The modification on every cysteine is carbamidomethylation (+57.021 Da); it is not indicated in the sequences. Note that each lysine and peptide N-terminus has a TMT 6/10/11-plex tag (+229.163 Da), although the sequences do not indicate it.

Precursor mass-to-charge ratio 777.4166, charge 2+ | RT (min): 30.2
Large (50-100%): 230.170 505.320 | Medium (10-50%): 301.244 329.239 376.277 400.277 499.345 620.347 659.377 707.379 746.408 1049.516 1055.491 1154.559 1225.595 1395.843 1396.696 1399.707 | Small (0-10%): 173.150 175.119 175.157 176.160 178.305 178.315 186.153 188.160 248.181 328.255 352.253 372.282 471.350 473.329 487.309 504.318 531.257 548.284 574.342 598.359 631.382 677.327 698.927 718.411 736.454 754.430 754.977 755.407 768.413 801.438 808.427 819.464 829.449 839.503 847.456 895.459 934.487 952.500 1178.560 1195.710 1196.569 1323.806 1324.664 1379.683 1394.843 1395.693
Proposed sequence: VAVCSTSN(deam)EK - 99%
Mods: deamidation on N8
Molecular formula: C59[13C]8H114N14[15N]2O23S
Share of listed intensity explained: 73%
Bonds covered: 9 of 9
Observed mass: 1552.819 Da
Matched peaks: 505.32 = y(2), 230.17 = intact tag, 400.28 = b(2), 1049.52 = b(8), 329.24 = b(1), 376.28 = y(1), 499.35 = b(3), 301.24 = a(1), 620.35 = y(3), 1225.60 = y(9), 1055.49 = y(7), 659.38 = b(4), 707.38 = y(4), 746.41 = b(5), 1154.56 = y(8), 895.46 = y(6), 934.49 = b(7), 847.46 = b(6), 487.31 = y(2)-18, 808.43 = y(5), 471.35 = a(3), 372.28 = a(2), 768.41 = precursor-18^2, 1178.56 = b(9), 631.38 = a(4), 718.41 = a(5), 819.46 = a(6), 829.45 = b(6)-18

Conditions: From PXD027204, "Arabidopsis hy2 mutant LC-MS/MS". organism=Arabidopsis thaliana. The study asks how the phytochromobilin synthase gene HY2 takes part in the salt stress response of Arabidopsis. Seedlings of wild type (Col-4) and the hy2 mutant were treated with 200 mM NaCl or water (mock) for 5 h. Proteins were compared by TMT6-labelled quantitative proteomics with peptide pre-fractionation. Conditions of this sample: strain: Col-4; material: seedlings; genotype: wild type; medium: half-strength Murashige and Skoog, 1% sucrose, agar; fraction: 5. Cleavage enzyme: trypsin. These are HCD spectra acquired on Orbitrap Fusion Lumos.